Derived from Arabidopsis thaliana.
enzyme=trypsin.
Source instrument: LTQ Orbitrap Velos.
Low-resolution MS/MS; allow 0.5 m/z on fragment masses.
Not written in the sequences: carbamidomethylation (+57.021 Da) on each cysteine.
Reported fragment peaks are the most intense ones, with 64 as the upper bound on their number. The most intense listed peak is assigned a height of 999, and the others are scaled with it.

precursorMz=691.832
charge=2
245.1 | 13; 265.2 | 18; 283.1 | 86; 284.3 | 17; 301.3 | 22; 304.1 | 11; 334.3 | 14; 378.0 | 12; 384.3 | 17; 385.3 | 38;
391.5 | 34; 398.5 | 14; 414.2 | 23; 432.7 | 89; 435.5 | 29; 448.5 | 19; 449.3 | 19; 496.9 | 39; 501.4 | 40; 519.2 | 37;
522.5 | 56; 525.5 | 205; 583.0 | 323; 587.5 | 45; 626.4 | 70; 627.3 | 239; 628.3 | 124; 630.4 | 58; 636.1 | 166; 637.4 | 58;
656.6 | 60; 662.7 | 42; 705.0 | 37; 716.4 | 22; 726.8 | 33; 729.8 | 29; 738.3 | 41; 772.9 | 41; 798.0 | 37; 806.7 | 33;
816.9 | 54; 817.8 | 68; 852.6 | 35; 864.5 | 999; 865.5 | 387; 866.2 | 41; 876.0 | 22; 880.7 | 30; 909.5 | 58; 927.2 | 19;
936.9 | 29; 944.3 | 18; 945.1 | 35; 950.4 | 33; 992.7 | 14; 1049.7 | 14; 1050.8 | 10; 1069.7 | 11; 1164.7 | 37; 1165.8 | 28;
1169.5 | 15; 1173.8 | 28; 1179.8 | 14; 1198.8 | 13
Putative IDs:
1. SMN[Deamidated]GKPMGGSFLR (prob. 98%)
Modified residues: deamidation on N3; Molecular formula: C58H95N17O18S2; Monoisotopic mass: 1381.6482 Da; Order taken from the database: S1-M2, P6-M7, G8-S10, F11-R13
Fragment assignments: 864.5 = y8, 865.5 = y8 13C, 583.0 = y11++, 525.5 = y10++, 636.1 = y6, 432.7 = y8++, 496.9 = y9++, 1164.7 = y11, 519.2 = b5, 435.5 = y3, 1165.8 = y11 13C